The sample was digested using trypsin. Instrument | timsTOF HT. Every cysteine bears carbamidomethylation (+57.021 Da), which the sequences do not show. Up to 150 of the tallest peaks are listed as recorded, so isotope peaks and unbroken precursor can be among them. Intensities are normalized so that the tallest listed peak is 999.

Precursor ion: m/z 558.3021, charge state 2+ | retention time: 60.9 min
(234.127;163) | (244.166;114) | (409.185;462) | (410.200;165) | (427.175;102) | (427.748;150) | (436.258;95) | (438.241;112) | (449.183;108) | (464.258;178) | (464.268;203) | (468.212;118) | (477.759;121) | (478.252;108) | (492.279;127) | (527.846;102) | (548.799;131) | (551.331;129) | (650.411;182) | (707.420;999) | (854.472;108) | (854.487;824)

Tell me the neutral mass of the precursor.
1114.590 Da, which is the difference m/z − 1.00728 multiplied by 2.

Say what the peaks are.
ion	m/z
y2	244.166
y4	438.241
y5	551.331
y7	707.420
y8	854.487
y8^2	427.748
b3	409.185
b4-NH3	449.183
a2	234.127

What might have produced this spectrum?
NFFGVLGHPK
Chance of being right: 99%